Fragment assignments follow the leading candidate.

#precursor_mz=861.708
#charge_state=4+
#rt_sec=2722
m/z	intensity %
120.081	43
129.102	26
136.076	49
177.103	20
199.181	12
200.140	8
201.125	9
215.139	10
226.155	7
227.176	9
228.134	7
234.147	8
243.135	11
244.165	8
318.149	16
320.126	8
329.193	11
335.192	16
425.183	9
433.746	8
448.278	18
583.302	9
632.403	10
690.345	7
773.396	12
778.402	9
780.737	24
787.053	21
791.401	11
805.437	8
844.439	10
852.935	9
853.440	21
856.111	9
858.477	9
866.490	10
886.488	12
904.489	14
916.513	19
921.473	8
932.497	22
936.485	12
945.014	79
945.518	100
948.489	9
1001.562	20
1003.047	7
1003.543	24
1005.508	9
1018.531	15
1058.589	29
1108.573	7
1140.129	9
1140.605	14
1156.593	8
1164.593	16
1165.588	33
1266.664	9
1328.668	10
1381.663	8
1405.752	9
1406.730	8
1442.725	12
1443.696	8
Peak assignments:
Imm-F: 120.08
y1-H2O: 129.10
Imm-Y: 136.08
a2: 177.10
int(LL-CO): 199.18
int(LN-CO): 200.14
int(IT): 215.14
int(LL): 227.18
int(LN): 228.13
y2: 234.15
b3: 320.13
y3: 335.19
int(NFY): 425.18
y4: 448.28
b10++: 583.30
y6: 632.40
b7-H2O: 773.40
b13++: 778.40
b7: 791.40
y8-NH3: 844.44
b8-H2O: 886.49
b8: 904.49
y17++: 916.51
y9: 932.50
y18-NH3++: 936.49
y18++: 945.01
y18++ 13C: 945.52
y19++: 1001.56
y10: 1003.54
b9: 1018.53
y20++: 1058.59
y21++: 1140.13
b20++: 1164.59
b10: 1165.59
b11: 1328.67
b25++: 1406.73
b12: 1442.73
Interpretation: GFDETKLLNFYNIGGIRFQNIAANDAIITSK (confidence 0.99)
Elemental formula: C156H243N41O47 | Monoisotopic mass: 3442.7885 Da | Cleavages seen: 16 of 30 | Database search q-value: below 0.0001 | Residues the ladder does not order: G1-D3, E4-L7, G15-N20, A23-D25, A26-I27, S30-K31

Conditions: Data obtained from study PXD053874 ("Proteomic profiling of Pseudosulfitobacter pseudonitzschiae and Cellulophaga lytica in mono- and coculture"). Species in the dataset: Cellulophaga lytica and Pseudosulfitobacter pseudonitzschiae. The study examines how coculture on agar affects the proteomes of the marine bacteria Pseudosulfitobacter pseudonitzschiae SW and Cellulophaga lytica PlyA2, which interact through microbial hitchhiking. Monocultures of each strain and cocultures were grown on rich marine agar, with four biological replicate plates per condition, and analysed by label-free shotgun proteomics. Conditions of this sample: material: cells from agar colonies; medium: RMAR agar (1.2% agar). The digesting enzyme was trypsin. Instrument used: Orbitrap Exploris 480. Fragmentation used: HCD.